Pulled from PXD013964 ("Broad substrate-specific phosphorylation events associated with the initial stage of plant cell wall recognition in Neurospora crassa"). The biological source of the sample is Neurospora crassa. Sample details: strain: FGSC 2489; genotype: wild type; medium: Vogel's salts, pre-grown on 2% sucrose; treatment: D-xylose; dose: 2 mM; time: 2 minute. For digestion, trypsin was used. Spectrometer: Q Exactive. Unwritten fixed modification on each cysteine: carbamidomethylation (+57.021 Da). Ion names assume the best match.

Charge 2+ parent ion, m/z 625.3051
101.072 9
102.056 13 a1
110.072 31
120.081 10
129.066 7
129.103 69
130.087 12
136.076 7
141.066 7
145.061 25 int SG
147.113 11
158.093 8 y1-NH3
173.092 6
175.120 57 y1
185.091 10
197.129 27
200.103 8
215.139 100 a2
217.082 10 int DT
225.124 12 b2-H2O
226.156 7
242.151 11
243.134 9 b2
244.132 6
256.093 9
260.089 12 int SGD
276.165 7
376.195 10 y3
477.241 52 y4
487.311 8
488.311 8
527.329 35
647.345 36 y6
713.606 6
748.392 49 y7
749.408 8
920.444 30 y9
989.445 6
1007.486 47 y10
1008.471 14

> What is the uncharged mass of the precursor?
First m/z − 1.00728, then × 2: 1248.596 Da.

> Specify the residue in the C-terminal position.
Residue: arginine (R).

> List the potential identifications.
ELSGDTGLTNSR (99%)

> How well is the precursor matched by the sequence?
Calculation gives m/z 625.3046, hence an error of +0.8 ppm.